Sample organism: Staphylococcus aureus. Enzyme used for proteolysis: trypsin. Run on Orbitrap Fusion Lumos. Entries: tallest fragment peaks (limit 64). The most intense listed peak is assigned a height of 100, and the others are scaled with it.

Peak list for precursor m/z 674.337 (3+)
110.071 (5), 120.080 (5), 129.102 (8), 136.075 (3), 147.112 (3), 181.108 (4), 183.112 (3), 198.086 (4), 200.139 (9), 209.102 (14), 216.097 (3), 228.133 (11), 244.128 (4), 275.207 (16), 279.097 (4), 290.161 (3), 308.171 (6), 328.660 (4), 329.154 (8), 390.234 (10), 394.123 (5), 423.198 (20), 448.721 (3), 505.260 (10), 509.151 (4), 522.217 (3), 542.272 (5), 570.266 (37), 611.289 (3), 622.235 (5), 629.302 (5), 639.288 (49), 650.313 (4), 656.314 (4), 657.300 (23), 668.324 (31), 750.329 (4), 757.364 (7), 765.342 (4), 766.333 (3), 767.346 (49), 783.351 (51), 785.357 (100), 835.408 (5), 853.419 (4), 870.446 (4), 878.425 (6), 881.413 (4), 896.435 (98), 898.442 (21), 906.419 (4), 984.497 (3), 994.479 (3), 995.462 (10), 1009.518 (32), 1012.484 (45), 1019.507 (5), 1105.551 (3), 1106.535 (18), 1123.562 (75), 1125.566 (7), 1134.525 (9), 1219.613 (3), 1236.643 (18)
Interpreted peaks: 110.071 immonium H; 120.080 immonium F; 129.102 y1-H2O+; 136.075 immonium Y; 147.112 y1+; 181.108 a2+; 198.086 internal SQ-H2O; 200.139 internal IN-CO; 209.102 b2+; 216.097 internal SQ; 228.133 internal IN; 244.128 y4-H2O++; 275.207 y2+; 279.097 internal DY; 290.161 b3-H2O+; 308.171 b3+; 329.154 b6++; 390.234 y3+; 394.123 internal DYD; 423.198 b4+; 448.721 y7++; 505.260 y4+; 509.151 internal DYDD; 522.217 internal YDDK; 542.272 a5+; 570.266 b5+; 629.302 a6+; 639.288 b6-H2O+; 650.313 y5-H2O+; 657.300 b6+; 668.324 y5+; 757.364 a7+; 765.342 y6-H2O+; 767.346 b7-H2O+; 783.351 y6+; 785.357 b7+; 870.446 a8+; 878.425 y7-H2O+; 881.413 b8-NH3+; 896.435 y7+; 898.442 b8+; 994.479 b9-H2O+; 995.462 b9-NH3+; 1009.518 y8+; 1012.484 b9+; 1105.551 y9-H2O+; 1106.535 y9-NH3+; 1123.562 y9+; 1125.566 b10+; 1219.613 y10-NH3+; 1236.643 y10+
Matches:
* HAVDFSQINILDYDDKK	99%
PTMs: none
Theoretical neutral mass: 2019.9902 Da
Intensity explained: 94%
Cleavages seen: 15 of 16
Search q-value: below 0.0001
Order taken from the database: H1-A2